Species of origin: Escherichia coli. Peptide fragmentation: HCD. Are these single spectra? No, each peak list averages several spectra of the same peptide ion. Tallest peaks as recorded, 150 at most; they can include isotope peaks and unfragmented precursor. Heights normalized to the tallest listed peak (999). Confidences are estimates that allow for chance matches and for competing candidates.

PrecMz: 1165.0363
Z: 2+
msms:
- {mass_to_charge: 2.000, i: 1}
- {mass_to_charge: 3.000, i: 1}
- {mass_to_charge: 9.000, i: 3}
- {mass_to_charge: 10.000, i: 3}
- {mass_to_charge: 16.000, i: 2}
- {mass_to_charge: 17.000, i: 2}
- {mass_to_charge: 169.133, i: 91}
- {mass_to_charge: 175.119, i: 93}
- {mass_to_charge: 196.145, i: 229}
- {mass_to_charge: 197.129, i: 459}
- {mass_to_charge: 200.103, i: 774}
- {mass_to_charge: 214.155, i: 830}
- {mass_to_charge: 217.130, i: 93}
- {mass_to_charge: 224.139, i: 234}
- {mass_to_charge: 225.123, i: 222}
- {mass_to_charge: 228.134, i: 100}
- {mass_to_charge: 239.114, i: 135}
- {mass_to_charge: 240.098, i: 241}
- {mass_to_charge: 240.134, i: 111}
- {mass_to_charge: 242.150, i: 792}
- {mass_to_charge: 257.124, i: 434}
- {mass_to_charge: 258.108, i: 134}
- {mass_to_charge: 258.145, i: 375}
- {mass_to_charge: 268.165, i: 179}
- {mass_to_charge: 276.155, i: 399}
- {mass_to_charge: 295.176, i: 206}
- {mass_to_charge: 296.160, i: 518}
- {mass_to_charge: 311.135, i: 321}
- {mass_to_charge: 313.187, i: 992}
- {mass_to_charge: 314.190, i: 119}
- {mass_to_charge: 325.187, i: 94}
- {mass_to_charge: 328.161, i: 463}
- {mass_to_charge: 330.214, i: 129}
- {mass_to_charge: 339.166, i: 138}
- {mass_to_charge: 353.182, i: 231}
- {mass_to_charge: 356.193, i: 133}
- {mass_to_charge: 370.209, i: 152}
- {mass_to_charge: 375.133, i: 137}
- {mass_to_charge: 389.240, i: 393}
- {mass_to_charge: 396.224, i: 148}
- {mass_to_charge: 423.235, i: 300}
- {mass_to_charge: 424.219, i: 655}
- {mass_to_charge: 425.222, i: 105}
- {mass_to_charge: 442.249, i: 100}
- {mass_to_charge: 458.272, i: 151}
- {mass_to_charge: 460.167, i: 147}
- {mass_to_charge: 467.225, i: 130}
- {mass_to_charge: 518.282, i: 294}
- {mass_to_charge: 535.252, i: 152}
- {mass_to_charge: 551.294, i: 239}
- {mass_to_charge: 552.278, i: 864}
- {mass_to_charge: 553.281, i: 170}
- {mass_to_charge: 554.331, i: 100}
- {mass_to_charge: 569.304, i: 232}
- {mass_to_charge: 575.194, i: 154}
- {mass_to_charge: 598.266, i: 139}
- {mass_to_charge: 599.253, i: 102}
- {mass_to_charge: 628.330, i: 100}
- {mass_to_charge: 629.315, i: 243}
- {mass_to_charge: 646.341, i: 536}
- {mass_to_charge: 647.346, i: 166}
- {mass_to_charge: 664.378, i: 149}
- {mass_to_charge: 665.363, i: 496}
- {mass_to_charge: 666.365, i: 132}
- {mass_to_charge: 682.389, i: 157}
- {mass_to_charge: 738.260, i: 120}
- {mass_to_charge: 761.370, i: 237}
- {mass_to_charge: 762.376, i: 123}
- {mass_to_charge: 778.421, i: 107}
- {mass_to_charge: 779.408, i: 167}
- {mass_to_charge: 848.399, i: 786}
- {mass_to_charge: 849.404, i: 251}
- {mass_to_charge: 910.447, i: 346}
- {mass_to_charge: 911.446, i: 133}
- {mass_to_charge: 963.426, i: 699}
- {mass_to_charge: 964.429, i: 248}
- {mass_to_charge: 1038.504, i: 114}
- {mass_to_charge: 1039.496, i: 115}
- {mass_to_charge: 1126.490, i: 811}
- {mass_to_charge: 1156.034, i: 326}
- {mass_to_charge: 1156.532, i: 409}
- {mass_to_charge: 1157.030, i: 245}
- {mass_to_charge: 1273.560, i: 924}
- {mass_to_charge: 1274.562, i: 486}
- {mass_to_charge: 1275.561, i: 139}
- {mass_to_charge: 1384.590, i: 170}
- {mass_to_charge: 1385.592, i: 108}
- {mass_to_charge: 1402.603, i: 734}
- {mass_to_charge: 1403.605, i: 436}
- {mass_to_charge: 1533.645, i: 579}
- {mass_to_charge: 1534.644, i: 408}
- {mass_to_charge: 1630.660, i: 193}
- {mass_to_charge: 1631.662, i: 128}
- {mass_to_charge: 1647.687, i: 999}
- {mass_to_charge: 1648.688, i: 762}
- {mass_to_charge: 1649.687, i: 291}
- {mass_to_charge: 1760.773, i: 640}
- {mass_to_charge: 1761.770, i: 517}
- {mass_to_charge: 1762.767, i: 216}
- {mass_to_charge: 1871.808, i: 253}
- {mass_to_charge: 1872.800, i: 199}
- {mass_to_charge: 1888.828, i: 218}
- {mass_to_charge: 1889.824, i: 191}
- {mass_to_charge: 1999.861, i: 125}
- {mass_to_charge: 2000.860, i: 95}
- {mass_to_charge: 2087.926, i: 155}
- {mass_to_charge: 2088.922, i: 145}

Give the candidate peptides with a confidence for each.
QLAQQLNMEFYDSDQEIEK, very high, 99%

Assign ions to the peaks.
- y2, 276.155
- y3, 389.240
- y4, 518.282
- y5, 646.341
- y6, 761.370
- y7, 848.399
- y8, 963.426
- y9, 1126.490
- y10, 1273.560
- y11, 1402.603
- y12, 1533.645
- y13, 1647.687
- y14, 1760.773
- y15, 1888.828
- y17, 2087.926
- b2, 242.150
- b3, 313.187
- b5, 569.304
- b6, 682.389
- y2-H2O, 258.145
- y5-H2O, 628.330
- y5-NH3, 629.315
- y11-H2O, 1384.590
- y13-NH3, 1630.660
- y15-NH3, 1871.808
- y16-NH3, 1999.861
- b2-H2O, 224.139
- b2-NH3, 225.123
- b3-H2O, 295.176
- b3-NH3, 296.160
- b4-H2O, 423.235
- b4-NH3, 424.219
- b5-H2O, 551.294
- b5-NH3, 552.278
- b6-H2O, 664.378
- b6-NH3, 665.363
- b7-H2O, 778.421
- b7-NH3, 779.408
- b8-NH3, 910.447
- b9-H2O, 1038.504
- b9-NH3, 1039.496
- a2, 214.155
- p-H2O++, 1156.034
- int(AQ), 200.103
- int(LN), 228.134
- int(QE-H2O), 240.098
- int(QQ), 257.124
- int(QE), 258.108
- int(FY), 311.135
- int(AQQ), 328.161
- int(QLN), 356.193
- int(QQL), 370.209
- int(NME), 375.133
- int(SDQE), 460.167
- b3 iso1, 314.190
- b4-NH3 iso1, 425.222
- b5-NH3 iso1, 553.281
- y5 iso1, 647.346
- b6-NH3 iso1, 666.365
- y6 iso1, 762.376
- y7 iso1, 849.404
- b8-NH3 iso1, 911.446
- y8 iso1, 964.429
- p-H2O++ iso1, 1156.532
- p-H2O++ iso2, 1157.030
- y10 iso1, 1274.562
- y10 iso2, 1275.561
- y11-H2O iso1, 1385.592
- y11 iso1, 1403.605
- y12 iso1, 1534.644
- y13-NH3 iso1, 1631.662
- y13 iso1, 1648.688
- y13 iso2, 1649.687
- y14 iso1, 1761.770
- y14 iso2, 1762.767
- y15-NH3 iso1, 1872.800
- y15 iso1, 1889.824
- y16-NH3 iso1, 2000.860
- y17 iso1, 2088.922

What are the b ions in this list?
b2, b3, b5 and b6.

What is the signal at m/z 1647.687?
m/z 1647.687 represents y13, namely the last 13 residues (NMEFYDSDQEIEK), charge 1+.

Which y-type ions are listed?
y2, y3, y4, y5, y6, y7, y8, y9, y10, y11, y12, y13, y14, y15 and y17.

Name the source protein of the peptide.
Shikimate kinase 1 (aroK, P0A6D7), residues 23 to 41.